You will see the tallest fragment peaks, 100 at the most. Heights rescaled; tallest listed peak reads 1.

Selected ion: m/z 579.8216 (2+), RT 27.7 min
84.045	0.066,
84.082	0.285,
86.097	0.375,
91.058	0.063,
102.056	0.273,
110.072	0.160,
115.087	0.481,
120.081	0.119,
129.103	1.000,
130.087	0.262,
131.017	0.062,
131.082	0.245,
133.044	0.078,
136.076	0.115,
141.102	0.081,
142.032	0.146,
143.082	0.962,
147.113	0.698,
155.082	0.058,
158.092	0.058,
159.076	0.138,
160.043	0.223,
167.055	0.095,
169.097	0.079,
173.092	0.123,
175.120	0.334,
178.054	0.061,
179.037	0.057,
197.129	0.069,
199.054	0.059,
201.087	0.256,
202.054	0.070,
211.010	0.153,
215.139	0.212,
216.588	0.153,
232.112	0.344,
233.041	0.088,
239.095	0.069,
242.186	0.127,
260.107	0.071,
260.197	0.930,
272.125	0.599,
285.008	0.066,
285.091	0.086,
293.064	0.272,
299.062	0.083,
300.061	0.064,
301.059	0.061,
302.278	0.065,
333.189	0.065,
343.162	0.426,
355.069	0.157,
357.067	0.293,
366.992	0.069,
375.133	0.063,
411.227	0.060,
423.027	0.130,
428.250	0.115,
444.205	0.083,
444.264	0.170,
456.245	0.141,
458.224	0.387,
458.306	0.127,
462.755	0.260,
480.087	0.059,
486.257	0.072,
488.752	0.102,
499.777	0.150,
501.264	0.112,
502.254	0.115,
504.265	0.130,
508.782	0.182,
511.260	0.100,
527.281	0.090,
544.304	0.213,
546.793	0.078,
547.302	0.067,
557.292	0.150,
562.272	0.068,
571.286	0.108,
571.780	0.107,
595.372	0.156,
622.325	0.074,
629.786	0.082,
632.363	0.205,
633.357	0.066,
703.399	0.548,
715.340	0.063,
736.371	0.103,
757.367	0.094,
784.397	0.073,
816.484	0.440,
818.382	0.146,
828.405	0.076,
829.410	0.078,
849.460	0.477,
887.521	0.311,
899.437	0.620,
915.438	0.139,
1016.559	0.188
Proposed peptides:
- AAEALAKEDLK (99%)
Chemical formula: C50H87N13O18 | Explained intensity: 52% | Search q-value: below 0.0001
Annotation: 147.113 y1 | 260.197 y2 | 504.265 y4 | 632.363 y5 | 703.399 y6 | 816.484 y7 | 887.521 y8 | 444.264 y8++ | 1016.559 y9 | 508.782 y9++ | 544.304 y10++ | 143.082 b2 | 272.125 b3 | 343.162 b4 | 456.245 b5 | 527.281 b6 | 129.103 y1-H2O | 130.087 y1-NH3 | 242.186 y2-H2O | 486.257 y4-H2O | 499.777 y9-H2O++ | 115.087 a2 | 428.250 a5 | 173.092 internal-AE-CO | 201.087 internal-AE | 84.045 imm E-H2O | 84.082 imm K-NH3 | 86.097 imm L/I | 102.056 imm E

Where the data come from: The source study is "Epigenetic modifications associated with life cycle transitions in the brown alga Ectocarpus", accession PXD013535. The sample was obtained from Ectocarpus siliculosus. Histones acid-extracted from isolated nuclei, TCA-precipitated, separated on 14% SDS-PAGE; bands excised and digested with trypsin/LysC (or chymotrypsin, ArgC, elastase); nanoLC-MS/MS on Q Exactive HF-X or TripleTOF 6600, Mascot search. Experimental condition: strain: Ec32; material: histones from isolated nuclei; extract: acid-extracted histones, SDS-PAGE gel band, protease digest. Proteolysis: trypsin. Mass spectrometer: Q Exactive HF-X. Fragmentation method: HCD.